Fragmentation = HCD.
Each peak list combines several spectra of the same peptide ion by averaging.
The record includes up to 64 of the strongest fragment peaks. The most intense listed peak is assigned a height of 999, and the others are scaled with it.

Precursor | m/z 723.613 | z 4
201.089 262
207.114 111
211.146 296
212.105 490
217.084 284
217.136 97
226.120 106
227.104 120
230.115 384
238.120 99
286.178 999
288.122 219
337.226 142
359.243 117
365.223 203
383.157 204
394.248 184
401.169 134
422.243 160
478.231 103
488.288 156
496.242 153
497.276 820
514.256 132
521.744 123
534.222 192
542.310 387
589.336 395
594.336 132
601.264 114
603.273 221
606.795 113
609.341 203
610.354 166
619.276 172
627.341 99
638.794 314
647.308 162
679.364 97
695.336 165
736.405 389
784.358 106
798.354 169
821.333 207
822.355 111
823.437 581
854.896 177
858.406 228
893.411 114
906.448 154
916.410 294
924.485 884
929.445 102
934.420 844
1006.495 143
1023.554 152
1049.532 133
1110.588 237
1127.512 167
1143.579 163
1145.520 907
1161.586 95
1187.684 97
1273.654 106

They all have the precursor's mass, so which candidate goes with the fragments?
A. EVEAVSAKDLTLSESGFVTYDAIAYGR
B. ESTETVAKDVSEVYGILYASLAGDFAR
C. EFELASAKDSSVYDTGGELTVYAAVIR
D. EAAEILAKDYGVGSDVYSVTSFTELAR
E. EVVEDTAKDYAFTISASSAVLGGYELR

Option: D; peptide: EAAEILAKDYGVGSDVYSVTSFTELAR. b and y ions with a match: 2 for A, 5 for B, 2 for C, 14 for D and 0 for E.

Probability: 0.99
Explained peaks: y3 359.243, y4 488.288, y5 589.336, y6 736.405, y7 823.437, y8 924.485, y9 1023.554, y10 1110.588, y11 1273.654, b2 201.089, b4 401.169, b5 514.256, b6 627.341, b11 1161.586, b4-18 383.157, b5-18 496.242, b11-18 1143.579, internal AKDY 478.231